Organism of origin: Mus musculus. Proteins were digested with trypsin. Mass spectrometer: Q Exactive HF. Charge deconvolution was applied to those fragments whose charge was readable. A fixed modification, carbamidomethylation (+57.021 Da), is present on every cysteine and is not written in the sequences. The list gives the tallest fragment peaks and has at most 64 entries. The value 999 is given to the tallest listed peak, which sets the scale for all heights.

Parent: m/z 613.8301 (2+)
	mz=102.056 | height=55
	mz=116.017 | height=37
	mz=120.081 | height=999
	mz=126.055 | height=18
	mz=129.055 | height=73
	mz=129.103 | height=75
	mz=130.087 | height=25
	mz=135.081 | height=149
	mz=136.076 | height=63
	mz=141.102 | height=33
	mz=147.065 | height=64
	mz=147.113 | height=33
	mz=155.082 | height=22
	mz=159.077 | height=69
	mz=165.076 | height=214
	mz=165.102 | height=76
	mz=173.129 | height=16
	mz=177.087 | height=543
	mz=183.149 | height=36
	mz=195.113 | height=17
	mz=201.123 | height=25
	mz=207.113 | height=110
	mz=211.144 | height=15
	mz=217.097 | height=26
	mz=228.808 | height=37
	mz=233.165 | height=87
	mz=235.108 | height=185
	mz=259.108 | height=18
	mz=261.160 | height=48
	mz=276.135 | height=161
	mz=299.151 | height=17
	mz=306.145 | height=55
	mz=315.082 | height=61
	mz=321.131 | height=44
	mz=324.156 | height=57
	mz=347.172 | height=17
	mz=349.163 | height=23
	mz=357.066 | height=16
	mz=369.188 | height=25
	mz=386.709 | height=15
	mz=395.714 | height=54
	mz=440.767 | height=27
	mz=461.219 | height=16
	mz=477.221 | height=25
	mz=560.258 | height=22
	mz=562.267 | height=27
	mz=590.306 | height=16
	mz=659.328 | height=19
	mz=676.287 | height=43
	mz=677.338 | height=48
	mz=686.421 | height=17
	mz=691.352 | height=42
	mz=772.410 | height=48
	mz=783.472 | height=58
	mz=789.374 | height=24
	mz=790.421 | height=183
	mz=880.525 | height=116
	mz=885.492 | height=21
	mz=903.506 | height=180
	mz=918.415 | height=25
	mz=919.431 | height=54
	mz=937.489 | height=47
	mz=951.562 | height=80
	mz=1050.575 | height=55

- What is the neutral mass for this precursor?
  1225.646 Da, i.e. (m/z − 1.00728) × 2.

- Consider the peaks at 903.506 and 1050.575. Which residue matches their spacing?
  Measured gap 147.069 versus residue mass 147.068: a match to phenylalanine (F).

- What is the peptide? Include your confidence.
  LPGGHQTVLFSA
Confidence in the match: 0.99

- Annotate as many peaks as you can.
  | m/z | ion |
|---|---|
| 120.081 | immonium F |
| 155.082 | internal PG |
| 159.077 | y2-H2O |
| 173.129 | internal TV-CO |
| 177.087 | y2 |
| 183.149 | a2 |
| 201.123 | internal TV |
| 207.113 | internal FS-CO |
| 211.144 | b2 |
| 217.097 | internal FS-H2O |
| 233.165 | internal LF-CO |
| 235.108 | internal FS |
| 261.160 | internal LF |
| 306.145 | y3-H2O |
| 324.156 | y3 |
| 349.163 | internal PGGH |
| 386.709 | b8-H2O^2 |
| 395.714 | b8^2 |
| 477.221 | internal PGGHQ |
| 590.306 | b6 |
| 691.352 | b7 |
| 772.410 | b8-H2O |
| 790.421 | b8 |
| 885.492 | b9-H2O |
| 903.506 | b9 |
| 1050.575 | b10 |

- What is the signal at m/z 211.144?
  mz=211.144; ion=b2; description=the first 2 residues (LP), charge 1+